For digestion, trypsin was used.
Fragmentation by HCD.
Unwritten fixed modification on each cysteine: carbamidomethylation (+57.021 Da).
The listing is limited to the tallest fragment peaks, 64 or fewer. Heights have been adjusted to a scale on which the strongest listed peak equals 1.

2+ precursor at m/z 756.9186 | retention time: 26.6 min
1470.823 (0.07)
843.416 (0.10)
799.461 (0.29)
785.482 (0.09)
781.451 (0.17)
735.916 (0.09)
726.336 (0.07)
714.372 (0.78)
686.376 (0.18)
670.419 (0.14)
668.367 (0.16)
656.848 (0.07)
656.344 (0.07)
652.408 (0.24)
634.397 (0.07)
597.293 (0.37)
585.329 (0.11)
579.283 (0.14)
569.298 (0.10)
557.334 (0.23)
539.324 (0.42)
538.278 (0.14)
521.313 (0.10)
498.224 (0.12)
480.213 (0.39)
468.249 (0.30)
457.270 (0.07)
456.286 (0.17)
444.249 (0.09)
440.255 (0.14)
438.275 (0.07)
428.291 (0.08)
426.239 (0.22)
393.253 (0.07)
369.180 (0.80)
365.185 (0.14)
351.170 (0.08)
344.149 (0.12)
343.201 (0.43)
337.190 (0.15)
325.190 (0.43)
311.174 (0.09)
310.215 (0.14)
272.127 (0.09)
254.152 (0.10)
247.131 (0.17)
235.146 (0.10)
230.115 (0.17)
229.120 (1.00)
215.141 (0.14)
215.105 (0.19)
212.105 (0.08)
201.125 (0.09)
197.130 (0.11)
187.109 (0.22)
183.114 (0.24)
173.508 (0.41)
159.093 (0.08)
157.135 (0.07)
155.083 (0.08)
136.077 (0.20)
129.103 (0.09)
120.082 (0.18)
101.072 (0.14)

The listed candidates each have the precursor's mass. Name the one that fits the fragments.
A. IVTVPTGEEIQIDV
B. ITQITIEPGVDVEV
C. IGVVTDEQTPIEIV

Candidate B. Per candidate, the matched b and y ions number 0 for A, 9 for B and 3 for C.

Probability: 99%
Annotated peaks: 101.072 -> imm Q | 197.130 -> b2-H2O | 215.141 -> b2 | 229.120 -> y2-H2O | 247.131 -> y2 | 254.152 -> internal-PGV | 272.127 -> internal-GVD | 325.190 -> b3-H2O | 343.201 -> b3 | 344.149 -> internal-DVE | 369.180 -> internal-PGVD | 428.291 -> a4 | 438.275 -> b4-H2O | 444.249 -> internal-TQIT | 456.286 -> b4 | 457.270 -> internal-ITIE | 468.249 -> internal-PGVDV | 539.324 -> b5-H2O | 557.334 -> b5 | 597.293 -> internal-PGVDVE | 652.408 -> b6-H2O | 670.419 -> b6 | 714.372 -> y7 | 781.451 -> b7-H2O | 799.461 -> b7 | 843.416 -> y8